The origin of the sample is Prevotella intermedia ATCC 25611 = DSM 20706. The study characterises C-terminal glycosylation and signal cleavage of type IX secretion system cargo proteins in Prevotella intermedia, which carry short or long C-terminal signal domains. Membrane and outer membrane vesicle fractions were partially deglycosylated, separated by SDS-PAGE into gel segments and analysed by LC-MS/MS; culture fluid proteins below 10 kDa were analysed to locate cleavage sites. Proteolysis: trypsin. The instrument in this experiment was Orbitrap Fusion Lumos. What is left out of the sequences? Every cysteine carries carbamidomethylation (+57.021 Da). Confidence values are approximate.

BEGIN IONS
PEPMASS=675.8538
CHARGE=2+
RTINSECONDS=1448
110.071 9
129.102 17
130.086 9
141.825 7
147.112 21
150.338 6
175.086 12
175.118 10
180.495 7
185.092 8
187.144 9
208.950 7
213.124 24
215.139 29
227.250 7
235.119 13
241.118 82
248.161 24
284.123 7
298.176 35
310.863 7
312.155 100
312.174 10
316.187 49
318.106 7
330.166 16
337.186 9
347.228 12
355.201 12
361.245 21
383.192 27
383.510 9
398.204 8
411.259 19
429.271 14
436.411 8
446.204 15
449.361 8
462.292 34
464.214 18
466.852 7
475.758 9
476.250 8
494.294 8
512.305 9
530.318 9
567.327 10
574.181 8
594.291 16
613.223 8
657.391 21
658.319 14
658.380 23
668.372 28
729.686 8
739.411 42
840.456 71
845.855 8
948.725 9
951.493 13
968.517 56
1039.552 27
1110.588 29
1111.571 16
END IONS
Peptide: (+26)-VDAAQTATYTRK
ID confidence: probable, 90%
Alternative assignments: -
Modifications: an acetaldehyde adduct on the N-terminus
Calculated monoisotopic mass: 1349.6939 Da
Error: -0.7 ppm
Matched intensity: 49%
Cleavages seen: 8 of 11
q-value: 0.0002
Neutral mass: 1349.693 Da
Matched peaks: y1-H2O = 129.102; y1-NH3 = 130.086; y1 = 147.112; a2 = 213.124; b2 = 241.118; b3 = 312.155; b4 = 383.192; y8-H2O++ = 475.758; y8-NH3++ = 476.250; y4 = 567.327; b6-H2O = 594.291; y5 = 668.372; y6 = 739.411; y7 = 840.456; y8-NH3 = 951.493; y8 = 968.517; y9 = 1039.552; y10 = 1110.588